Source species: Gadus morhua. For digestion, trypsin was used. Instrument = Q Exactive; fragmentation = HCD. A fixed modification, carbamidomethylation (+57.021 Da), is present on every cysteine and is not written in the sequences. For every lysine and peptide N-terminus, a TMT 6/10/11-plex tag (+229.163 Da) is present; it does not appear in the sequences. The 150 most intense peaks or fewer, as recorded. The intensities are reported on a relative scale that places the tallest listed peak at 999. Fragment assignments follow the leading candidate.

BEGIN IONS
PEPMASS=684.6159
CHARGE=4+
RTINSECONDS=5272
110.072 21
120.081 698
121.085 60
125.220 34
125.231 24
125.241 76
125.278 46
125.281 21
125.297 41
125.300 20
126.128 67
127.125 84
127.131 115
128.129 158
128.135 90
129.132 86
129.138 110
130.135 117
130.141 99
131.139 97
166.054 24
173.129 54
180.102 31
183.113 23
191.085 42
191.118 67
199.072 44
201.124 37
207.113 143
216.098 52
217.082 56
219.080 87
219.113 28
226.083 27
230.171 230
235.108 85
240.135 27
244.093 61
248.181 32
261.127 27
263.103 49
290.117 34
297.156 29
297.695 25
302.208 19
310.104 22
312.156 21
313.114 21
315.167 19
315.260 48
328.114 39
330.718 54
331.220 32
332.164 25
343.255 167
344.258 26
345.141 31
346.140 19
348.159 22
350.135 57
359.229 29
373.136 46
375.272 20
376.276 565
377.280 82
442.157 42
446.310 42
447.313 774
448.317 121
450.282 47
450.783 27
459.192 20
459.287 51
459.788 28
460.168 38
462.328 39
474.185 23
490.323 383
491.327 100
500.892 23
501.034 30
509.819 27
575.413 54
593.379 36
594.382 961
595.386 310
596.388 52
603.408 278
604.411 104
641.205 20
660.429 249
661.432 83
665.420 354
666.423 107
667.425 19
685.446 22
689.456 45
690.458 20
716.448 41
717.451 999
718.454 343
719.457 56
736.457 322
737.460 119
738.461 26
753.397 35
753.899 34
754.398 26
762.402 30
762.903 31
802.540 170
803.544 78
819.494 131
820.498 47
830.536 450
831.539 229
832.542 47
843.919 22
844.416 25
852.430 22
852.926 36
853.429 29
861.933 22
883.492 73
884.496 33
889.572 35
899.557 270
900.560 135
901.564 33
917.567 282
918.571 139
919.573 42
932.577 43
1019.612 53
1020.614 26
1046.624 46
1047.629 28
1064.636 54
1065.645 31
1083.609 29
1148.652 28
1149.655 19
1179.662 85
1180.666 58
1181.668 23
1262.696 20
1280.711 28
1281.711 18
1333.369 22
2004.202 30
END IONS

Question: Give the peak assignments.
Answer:
| m/z | ion |
|---|---|
| 376.276 | y1 |
| 447.313 | y2 |
| 594.382 | y3 |
| 297.695 | y3++ |
| 665.420 | y4 |
| 736.457 | y5 |
| 883.492 | y6 |
| 1083.609 | y8 |
| 343.255 | b1 |
| 490.323 | b2 |
| 603.408 | b3 |
| 660.429 | b4 |
| 717.451 | b5 |
| 830.536 | b6 |
| 917.567 | b7 |
| 1064.636 | b8 |
| 1179.662 | b9 |
| 1280.711 | b10 |
| 819.494 | y6-CH4SO |
| 932.577 | y7-CH4SO |
| 1019.612 | y8-CH4SO |
| 1148.652 | y9-CH4SO |
| 899.557 | b7-H2O |
| 1046.624 | b8-H2O |
| 1262.696 | b10-H2O |
| 315.260 | a1 |
| 462.328 | a2 |
| 575.413 | a3 |
| 689.456 | a5 |
| 802.540 | a6 |
| 889.572 | a7 |
| 173.129 | internal LS-CO |
| 183.113 | internal LS-H2O |
| 191.085 | internal M[Oxidation]A-CO |
| 191.118 | internal AF-CO |
| 199.072 | internal DT-H2O |
| 201.124 | internal LS |
| 207.113 | internal SF-CO |
| 216.098 | internal TN |
| 217.082 | internal DT |
| 219.080 | internal M[Oxidation]A |
| 219.113 | internal AF |
| 226.083 | internal NE-H2O |
| 235.108 | internal SF |
| 244.093 | internal NE |
| 261.127 | internal LM[Oxidation] |
| 263.103 | internal FD |
| 290.117 | internal M[Oxidation]AA |
| 315.167 | internal GGLS |
| 332.164 | internal LM[Oxidation]A |
| 345.141 | internal TNE |
| 348.159 | internal SLM[Oxidation] |
| 350.135 | internal SFD |
| 373.136 | internal NEE |
| 460.168 | internal DTNE |
| 474.185 | internal TNEE |
| 120.081 | imm. F |
| 230.171 | cleaved tag |
| 126.128 | tag reporter |
| 127.125 | tag reporter |
| 127.131 | tag reporter |
| 128.129 | tag reporter |
| 128.135 | tag reporter |
| 129.132 | tag reporter |
| 129.138 | tag reporter |
| 130.135 | tag reporter |
| 130.141 | tag reporter |
| 131.139 | tag reporter |
| 121.085 | imm. F M+1 |
| 344.258 | b1 M+1 |
| 377.280 | y1 M+1 |
| 448.317 | y2 M+1 |
| 491.327 | b2 M+1 |
| 595.386 | y3 M+1 |
| 596.388 | y3 M+2 |
| 604.411 | b3 M+1 |
| 661.432 | b4 M+1 |
| 666.423 | y4 M+1 |
| 667.425 | y4 M+2 |
| 690.458 | a5 M+1 |
| 718.454 | b5 M+1 |
| 719.457 | b5 M+2 |
| 737.460 | y5 M+1 |
| 738.461 | y5 M+2 |
| 803.544 | a6 M+1 |
| 820.498 | y6-CH4SO M+1 |
| 831.539 | b6 M+1 |
| 832.542 | b6 M+2 |
| 884.496 | y6 M+1 |
| 900.560 | b7-H2O M+1 |
| 901.564 | b7-H2O M+2 |
| 918.571 | b7 M+1 |
| 919.573 | b7 M+2 |
| 1020.614 | y8-CH4SO M+1 |
| 1047.629 | b8-H2O M+1 |
| 1065.645 | b8 M+1 |
| 1149.655 | y9-CH4SO M+1 |
| 1180.666 | b9 M+1 |
| 1181.668 | b9 M+2 |
| 1281.711 | b10 M+1 |

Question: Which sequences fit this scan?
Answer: {"LFIGGLSFDTNEESLM[Oxidation]AAFAK": 0.99}

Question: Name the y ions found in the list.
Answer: y1, y2, y3, y4, y5, y6 and y8.

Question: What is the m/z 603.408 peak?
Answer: m/z 603.408, ion b3, the first 3 residues (LFI), charge 1+.

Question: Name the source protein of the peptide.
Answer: RRM domain-containing protein (A0A8C5BEY0), residues 56 to 76; number of other genes with the same peptide: 3.

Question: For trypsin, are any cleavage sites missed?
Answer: No site was missed.